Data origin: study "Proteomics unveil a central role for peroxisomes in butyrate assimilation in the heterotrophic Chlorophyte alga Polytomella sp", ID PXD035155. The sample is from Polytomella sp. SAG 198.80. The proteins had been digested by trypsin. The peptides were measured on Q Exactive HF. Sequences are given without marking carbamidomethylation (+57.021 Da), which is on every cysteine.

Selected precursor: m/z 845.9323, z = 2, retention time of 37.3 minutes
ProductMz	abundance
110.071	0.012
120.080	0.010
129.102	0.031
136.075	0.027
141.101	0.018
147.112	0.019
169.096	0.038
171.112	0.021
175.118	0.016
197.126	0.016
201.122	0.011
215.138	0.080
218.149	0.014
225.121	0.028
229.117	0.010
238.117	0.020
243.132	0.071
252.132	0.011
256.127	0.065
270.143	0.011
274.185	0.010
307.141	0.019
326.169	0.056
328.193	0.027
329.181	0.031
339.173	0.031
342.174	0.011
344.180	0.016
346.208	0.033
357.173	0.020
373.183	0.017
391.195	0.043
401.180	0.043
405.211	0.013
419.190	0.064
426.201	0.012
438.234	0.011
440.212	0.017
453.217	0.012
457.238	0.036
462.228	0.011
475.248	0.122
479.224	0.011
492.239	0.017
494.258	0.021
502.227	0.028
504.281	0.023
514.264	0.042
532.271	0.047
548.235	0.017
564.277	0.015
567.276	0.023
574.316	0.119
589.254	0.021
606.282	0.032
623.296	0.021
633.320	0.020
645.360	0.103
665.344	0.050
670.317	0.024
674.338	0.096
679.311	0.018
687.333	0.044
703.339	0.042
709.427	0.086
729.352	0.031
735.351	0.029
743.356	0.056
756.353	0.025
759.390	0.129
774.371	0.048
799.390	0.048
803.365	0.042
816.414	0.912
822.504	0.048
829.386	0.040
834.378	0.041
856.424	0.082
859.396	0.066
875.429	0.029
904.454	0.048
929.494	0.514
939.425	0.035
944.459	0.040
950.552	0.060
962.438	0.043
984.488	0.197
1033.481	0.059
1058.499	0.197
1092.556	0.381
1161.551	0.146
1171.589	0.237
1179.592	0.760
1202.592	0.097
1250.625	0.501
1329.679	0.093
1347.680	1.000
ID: ELTPASYIGNAVEQAK
Certainty: 99%
Alternatives: none close
Chemical formula: C74H119N19O26
Calculated mass: 1689.8574 Da
Share of listed intensity explained: 70%
Bond coverage: 14 of 15
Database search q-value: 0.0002
Precursor neutral mass: 1689.850 Da
Residues whose order the peaks leave open: E1-L2
Labelled peaks:
* 129.10 = y1-H2O
* 136.08 = imm(Y)
* 141.10 = int(PA-CO)
* 147.11 = y1
* 169.10 = int(PA)
* 171.11 = int(IG)
* 201.12 = y2-NH3
* 215.14 = a2
* 218.15 = y2
* 225.12 = b2-H2O
* 229.12 = int(VE)
* 238.12 = int(PAS-H2O)
* 243.13 = b2
* 252.13 = int(TPA-H2O)
* 256.13 = int(PAS)
* 270.14 = int(TPA)
* 326.17 = b3-H2O
* 328.19 = y3-H2O
* 329.18 = y3-NH3
* 342.17 = int(GNAV)
* 344.18 = b3
* 346.21 = y3
* 357.17 = int(VEQ)
* 419.19 = int(PASY)
* 457.24 = y4-H2O
* 475.25 = y4
* 494.26 = b5-H2O
* 532.27 = int(PASYI)
* 574.32 = y5
* 645.36 = y6
* 665.34 = y13-H2O(2+)
* 674.34 = y13(2+)
* 759.39 = y7
* 799.39 = y8-NH3
* 816.41 = y8
* 929.49 = y9
* 1092.56 = y10
* 1179.59 = y11
* 1250.63 = y12
* 1329.68 = y13-H2O
* 1347.68 = y13